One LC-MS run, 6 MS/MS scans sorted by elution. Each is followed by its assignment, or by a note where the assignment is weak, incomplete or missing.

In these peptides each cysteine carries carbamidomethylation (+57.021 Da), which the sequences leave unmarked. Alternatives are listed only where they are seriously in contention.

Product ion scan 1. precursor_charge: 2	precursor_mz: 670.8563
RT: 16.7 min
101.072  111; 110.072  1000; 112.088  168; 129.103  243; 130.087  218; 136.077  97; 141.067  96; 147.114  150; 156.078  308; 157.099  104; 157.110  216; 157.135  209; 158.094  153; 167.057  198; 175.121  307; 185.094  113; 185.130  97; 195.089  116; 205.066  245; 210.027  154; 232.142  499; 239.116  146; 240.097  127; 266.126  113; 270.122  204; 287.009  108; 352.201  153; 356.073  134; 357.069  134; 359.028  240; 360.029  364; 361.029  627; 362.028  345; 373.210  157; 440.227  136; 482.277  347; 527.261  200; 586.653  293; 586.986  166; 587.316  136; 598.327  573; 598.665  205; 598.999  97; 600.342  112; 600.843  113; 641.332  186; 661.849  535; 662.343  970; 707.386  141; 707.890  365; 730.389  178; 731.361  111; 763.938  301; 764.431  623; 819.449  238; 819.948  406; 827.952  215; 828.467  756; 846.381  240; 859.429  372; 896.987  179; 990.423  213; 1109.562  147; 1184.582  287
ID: RPLDEAVAGAEGR
Confidence: 0.90
Assigned peaks: 112.088 immonium R-NH3, 157.110 y(1)-H2O+, 158.094 y(1)-NH3+, 175.121 y(1)+, 232.142 y(2)+, 482.277 b(4)+, 641.332 y(7)-H2O+, 661.849 p-H2O++, 662.343 p-NH3++, 730.389 y(8)+, 859.429 y(9)+, 1109.562 b(11)+, 1184.582 y(12)+

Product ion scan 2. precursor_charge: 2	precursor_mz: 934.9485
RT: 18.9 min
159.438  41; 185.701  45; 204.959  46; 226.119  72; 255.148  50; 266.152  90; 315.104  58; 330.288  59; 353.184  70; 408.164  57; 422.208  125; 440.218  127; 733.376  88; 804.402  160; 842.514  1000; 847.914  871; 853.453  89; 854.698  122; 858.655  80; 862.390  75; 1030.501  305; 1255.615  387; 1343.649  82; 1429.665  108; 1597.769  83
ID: SSPPASSPQPEAPTSSWR
Confidence: 0.90
Assigned peaks: 226.119 int. PQ, 266.152 int. PPA, 353.184 int. SPPA, 422.208 b(5)-H2O+, 440.218 b(5)+, 804.402 y(7)+, 847.914 y(16)++, 1030.501 y(9)+, 1255.615 y(11)+, 1429.665 y(13)+, 1597.769 y(15)+

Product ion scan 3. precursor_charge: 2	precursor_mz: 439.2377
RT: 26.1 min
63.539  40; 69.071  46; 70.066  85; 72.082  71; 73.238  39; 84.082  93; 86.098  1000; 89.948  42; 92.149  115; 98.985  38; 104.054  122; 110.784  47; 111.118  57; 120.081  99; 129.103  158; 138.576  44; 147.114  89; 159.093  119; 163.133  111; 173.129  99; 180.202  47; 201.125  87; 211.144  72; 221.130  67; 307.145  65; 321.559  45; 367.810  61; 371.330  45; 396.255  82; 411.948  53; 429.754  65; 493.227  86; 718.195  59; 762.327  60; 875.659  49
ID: ISIAWCK
Confidence: 0.30
Assigned peaks: 84.082 immonium K-NH3, 86.098 immonium L/I, 129.103 y(1)-H2O+, 147.114 y(1)+, 159.093 immonium W, 173.129 a(2)+, 201.125 b(2)+, 307.145 y(2)+, 493.227 y(3)+

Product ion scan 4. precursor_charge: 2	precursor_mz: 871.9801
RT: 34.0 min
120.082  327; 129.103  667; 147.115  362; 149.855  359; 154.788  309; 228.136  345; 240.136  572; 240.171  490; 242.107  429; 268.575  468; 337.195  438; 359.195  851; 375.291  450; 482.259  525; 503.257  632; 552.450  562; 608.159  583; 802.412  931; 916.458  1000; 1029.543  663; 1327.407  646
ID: EKEITIINPAQFPDK
Confidence: 0.90
Assigned peaks: 120.082 immonium F, 129.103 y(1)-H2O+, 147.115 y(1)+, 228.136 int. IN, 240.136 b(2)-H2O+, 359.195 y(3)+, 482.259 b(4)-H2O+, 802.412 y(7)+, 916.458 y(8)+, 1029.543 y(9)+

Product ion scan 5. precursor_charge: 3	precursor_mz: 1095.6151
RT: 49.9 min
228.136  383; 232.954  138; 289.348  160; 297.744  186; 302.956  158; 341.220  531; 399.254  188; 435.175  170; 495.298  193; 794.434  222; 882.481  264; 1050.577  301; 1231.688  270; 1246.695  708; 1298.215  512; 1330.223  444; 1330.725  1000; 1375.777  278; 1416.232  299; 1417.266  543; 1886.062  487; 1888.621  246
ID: NILLTAPESSILM[Oxidation]PESVVKPVPAPQAVQPSR
Confidence: 0.90
Assigned peaks: 228.136 b(2)+, 341.220 b(3)+, 882.481 y(8)+, 1050.577 y(10)+, 1246.695 y(12)+, 1298.215 y(25)-CH4SO++, 1330.223 y(25)++, 1330.725 y(25)++ iso1, 1886.062 y(18)+

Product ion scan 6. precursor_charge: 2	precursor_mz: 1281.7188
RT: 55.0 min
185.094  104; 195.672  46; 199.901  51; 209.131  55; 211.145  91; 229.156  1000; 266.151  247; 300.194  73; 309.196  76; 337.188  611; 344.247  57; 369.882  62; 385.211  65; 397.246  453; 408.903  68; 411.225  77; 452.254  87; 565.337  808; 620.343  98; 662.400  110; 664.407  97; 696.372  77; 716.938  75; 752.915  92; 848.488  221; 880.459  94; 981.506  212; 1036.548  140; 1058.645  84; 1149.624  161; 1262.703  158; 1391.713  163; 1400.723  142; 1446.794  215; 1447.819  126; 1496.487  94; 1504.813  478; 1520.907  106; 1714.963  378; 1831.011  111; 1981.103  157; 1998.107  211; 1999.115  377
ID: KPSPAQAAETPALELPLPSVPAPAPL
Confidence: 0.90
Assigned peaks: 185.094 int. PS, 209.131 b(2)-NH3+, 211.145 y(2)-H2O+, 229.156 y(2)+, 266.151 int. PAP, 300.194 y(3)+, 337.188 int. PAPA, 397.246 y(4)+, 411.225 int. PALE, 452.254 int. PSVPA, 565.337 y(6)+, 664.407 y(7)+, 696.372 b(14)++, 752.915 b(15)++, 848.488 y(9)+, 880.459 b(9)+, 981.506 b(10)+, 1058.645 y(11)+, 1391.713 b(14)+, 1504.813 b(15)+, 1714.963 b(17)+, 1998.107 b(20)+, 1999.115 b(20)+ iso1

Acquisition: The enzyme used for digestion was trypsin. Acquired on Q Exactive.